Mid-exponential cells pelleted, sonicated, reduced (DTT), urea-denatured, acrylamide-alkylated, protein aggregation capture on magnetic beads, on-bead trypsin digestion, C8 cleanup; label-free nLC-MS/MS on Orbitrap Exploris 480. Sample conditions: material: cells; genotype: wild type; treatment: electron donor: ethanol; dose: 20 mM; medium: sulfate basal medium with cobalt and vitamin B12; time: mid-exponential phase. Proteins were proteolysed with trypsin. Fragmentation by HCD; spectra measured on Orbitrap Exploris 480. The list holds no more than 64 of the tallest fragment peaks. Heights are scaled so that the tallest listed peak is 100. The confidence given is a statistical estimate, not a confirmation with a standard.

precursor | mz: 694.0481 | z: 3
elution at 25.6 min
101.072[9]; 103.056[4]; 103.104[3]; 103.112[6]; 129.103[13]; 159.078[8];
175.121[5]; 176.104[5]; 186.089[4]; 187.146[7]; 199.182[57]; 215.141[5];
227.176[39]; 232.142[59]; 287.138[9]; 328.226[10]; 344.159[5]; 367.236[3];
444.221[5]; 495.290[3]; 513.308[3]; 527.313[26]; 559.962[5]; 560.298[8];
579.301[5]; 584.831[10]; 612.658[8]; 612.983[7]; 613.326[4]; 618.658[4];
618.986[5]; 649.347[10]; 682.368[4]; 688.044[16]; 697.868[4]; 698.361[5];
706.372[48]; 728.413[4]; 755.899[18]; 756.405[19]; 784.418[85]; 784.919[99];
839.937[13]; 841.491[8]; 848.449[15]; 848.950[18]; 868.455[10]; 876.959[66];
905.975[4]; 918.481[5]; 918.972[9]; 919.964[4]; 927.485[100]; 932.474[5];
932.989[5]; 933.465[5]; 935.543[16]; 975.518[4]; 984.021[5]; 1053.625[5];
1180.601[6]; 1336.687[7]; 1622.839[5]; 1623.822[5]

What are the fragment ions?
101.072 immonium Q | 159.078 TG internal | 175.121 y1 | 186.089 GQ internal | 187.146 LT-CO internal | 199.182 a2 | 215.141 LT internal | 227.176 b2 | 232.142 y2 | 287.138 TGQ internal | 328.226 b3 | 344.159 TGQG internal | 367.236 b4-H2O | 444.221 y4 | 495.290 b5-H2O | 513.308 b5 | 527.313 y10^2 | 584.831 y11^2 | 618.658 y18^3 | 649.347 y12^2 | 688.044 prec-H2O^3 | 697.868 y13-NH3^2 | 706.372 y13^2 | 755.899 y14^2 | 756.405 y14^2 iso1 | 784.418 y15^2 | 784.919 y15^2 iso1 | 839.937 y16-NH3^2 | 848.449 y16^2 | 848.950 y16^2 iso1 | 868.455 y17-NH3^2 | 876.959 y17^2 | 918.481 y18-H2O^2 | 918.972 y18-NH3^2 | 927.485 y18^2 | 975.518 y19-NH3^2 | 984.021 y19^2 | 1053.625 y10

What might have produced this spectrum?
LLTGQGVNEDAAVVRLPDGR [very strong]